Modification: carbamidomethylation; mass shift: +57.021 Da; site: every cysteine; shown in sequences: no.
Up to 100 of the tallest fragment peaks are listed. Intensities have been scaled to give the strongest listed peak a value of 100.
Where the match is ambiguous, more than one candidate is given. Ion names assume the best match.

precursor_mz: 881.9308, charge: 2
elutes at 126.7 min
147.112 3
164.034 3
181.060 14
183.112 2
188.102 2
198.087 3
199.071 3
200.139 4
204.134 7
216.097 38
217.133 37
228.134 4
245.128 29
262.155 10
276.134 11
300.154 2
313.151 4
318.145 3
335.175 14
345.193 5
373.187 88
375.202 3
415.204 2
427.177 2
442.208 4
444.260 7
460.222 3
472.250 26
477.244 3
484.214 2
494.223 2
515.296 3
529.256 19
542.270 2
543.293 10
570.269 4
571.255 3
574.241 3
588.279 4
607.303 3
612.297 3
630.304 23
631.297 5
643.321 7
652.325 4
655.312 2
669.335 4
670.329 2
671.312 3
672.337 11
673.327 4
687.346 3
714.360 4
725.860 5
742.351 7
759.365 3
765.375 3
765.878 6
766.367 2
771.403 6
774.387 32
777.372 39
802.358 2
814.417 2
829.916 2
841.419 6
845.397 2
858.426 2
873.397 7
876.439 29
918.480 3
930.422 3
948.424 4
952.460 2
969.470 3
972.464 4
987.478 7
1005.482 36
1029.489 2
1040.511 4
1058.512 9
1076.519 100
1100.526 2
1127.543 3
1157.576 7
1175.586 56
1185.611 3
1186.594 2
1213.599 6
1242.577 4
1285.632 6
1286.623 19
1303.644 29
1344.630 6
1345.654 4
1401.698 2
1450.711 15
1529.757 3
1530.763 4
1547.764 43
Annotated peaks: 147.112 y1 | 204.134 y2 | 335.175 y3 | 529.256 y5 | 630.304 y6 | 777.372 y7 | 876.439 y8 | 1005.482 y9 | 1076.519 y10 | 1175.586 y11 | 1303.644 y12 | 652.325 y12++ | 1450.711 y13 | 725.860 y13++ | 1547.764 y14 | 774.387 y14++ | 216.097 b2 | 313.151 b3 | 460.222 b4 | 588.279 b5 | 687.346 b6 | 318.145 y3-NH3 | 612.297 y6-H2O | 759.365 y7-H2O | 858.426 y8-H2O | 987.478 y9-H2O | 1058.512 y10-H2O | 1157.576 y11-H2O | 1285.632 y12-H2O | 1286.623 y12-NH3 | 643.321 y12-H2O++ | 1529.757 y14-H2O | 765.375 y14-H2O++ | 765.878 y14-NH3++ | 198.087 b2-H2O | 199.071 b2-NH3 | 442.208 b4-H2O | 570.269 b5-H2O | 571.255 b5-NH3 | 669.335 b6-H2O | 969.470 b9-NH3 | 188.102 a2 | 200.139 QV-CO internal | 217.133 PF-CO internal | 228.134 QV internal | 245.128 PF internal | 276.134 FQ internal | 300.154 VAE internal | 373.187 QPF internal | 375.202 FQV internal | 427.177 TGHM internal | 543.293 PFQVA internal | 672.337 PFQVAE internal | 1530.763 y14-H2O isotope
Sequence: SQPFQVAEVFTGHMGK, 0.99
Mods: none | Protein's organism: Homo sapiens | Cleavage: one end was not made by the enzyme | Residues the ladder does not order: S1-Q2, G12-H13

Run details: The specimen is from Homo sapiens. Experimental condition: material: retinal pigment epithelium, organelle-enriched fraction; clinical group: no AMD (Minnesota Grading System stage 1). Protein cleavage by trypsin. Spectrometer: Orbitrap Fusion Lumos.